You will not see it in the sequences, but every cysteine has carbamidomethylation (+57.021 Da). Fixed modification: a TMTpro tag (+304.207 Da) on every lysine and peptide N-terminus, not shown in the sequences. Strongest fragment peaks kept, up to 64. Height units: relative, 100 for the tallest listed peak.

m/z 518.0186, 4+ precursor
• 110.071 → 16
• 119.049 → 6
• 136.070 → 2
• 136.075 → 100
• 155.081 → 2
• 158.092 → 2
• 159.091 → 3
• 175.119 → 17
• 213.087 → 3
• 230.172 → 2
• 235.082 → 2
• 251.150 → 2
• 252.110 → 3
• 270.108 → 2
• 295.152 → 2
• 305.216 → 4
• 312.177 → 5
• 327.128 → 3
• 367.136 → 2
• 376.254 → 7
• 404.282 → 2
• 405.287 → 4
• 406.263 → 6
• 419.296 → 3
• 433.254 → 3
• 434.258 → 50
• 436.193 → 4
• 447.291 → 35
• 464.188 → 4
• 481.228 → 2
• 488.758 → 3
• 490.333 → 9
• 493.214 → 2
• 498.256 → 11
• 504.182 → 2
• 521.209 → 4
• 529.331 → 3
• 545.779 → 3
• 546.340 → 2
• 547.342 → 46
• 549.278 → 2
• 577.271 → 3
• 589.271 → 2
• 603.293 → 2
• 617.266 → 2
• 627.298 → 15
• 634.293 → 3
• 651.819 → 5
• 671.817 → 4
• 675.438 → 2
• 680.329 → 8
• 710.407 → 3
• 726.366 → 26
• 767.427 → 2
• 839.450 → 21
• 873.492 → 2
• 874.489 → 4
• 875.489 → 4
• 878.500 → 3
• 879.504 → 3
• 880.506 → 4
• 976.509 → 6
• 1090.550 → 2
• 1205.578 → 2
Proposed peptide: ELYGPDNHLVEWHR
Certainty: high, 99%
Competing matches: nothing close
Formula: C88[13C]7H138N24[15N]2O26
Share of listed intensity explained: 77%
Bonds covered: 13 of 13
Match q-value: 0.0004
Protein match: SWI/SNF-related matrix-associated actin-dependent regulator of chromatin subfamily D member 2 (SMARCD2, Q92925)
Residues: 263-276
Observed mass: 2068.045 Da
Residues the ladder does not order: none
Marked peaks:
* 136.08 = imm Y
* 434.26 = b1
* 547.34 = b2
* 726.37 = y5
* 839.45 = y6
* 175.12 = y1
* 110.07 = imm H
* 627.30 = y4
* 498.26 = y3
* 680.33 = y11^2
* 976.51 = y7
* 406.26 = a1
* 312.18 = y2
* 651.82 = y10^2
* 305.22 = intact tag
* 671.82 = y11-17^2
* 464.19 = int. PDNH
* 159.09 = imm W
* 545.78 = y8^2
* 488.76 = y7^2
* 213.09 = int. PD
* 252.11 = int. NH
* 710.41 = b3
* 529.33 = b2-18
* 327.13 = int. PDN
* 577.27 = int. PDNHL
* 603.29 = y9^2
* 1090.55 = y8
* 1205.58 = y9
* 367.14 = int. DNH
* 295.15 = y2-17
* 270.11 = int. GPD
* 251.15 = int. HL
* 155.08 = int. GP
* 158.09 = y1-17
* 767.43 = b4
* 481.23 = y3-17

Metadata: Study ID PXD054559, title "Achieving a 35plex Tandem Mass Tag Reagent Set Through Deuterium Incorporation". Biological source: Homo sapiens. Recorded for this sample: material: cells. Enzyme: trypsin. Fragmentation by HCD.